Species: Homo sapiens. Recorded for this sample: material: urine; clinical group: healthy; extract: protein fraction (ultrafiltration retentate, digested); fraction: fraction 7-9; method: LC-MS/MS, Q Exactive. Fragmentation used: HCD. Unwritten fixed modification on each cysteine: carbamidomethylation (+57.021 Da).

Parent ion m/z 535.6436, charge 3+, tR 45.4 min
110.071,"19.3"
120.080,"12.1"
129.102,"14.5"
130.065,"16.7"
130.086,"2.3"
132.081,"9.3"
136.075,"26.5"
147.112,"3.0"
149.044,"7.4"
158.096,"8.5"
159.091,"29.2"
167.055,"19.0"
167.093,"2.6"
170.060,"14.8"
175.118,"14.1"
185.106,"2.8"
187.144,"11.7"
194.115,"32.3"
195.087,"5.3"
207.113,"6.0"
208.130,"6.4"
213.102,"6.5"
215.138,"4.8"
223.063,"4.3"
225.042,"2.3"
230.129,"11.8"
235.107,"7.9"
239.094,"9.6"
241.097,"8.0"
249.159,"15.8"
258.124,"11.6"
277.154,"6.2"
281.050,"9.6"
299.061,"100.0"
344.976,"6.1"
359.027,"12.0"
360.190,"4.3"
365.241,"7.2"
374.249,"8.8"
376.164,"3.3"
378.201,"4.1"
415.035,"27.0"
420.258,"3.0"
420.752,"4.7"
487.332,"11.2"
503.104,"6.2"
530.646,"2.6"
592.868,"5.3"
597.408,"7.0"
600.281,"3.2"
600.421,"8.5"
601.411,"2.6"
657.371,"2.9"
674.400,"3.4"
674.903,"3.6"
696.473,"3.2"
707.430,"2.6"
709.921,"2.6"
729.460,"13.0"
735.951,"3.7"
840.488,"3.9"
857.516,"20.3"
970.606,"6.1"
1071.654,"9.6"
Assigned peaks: y1 at 175.118 | y3 at 374.249 | y4 at 487.332 | y5 at 600.421 | y6 at 729.460 | y6^2+ at 365.241 | y7 at 857.516 | y8 at 970.606 | y9 at 1071.654 | y10^2+ at 592.868 | y11^2+ at 674.400 | y12^2+ at 709.921 | b2 at 258.124 | y7-NH3 at 840.488 | y7-H2O^2+ at 420.258 | y7-NH3^2+ at 420.752 | a2 at 230.129 | int(YLT-H2O) at 360.190 | int(YLT) at 378.201 | Y immonium at 136.075 | W immonium at 159.091 | y11^2+ 13C at 674.903
Candidate: WAYLTIQELLAKR
Estimated confidence: firm, 99%
Formula: C76H121N19O19
Theoretical neutral mass: 1603.9086 Da
Error: +0.2 ppm
Share of listed intensity explained: 32%
Source protein: Inter-alpha-trypsin inhibitor heavy chain H1 (ITIH1, P19827)
Species: Homo sapiens
Measured neutral mass: 1603.909 Da
Residues whose order the peaks leave open: A11-K12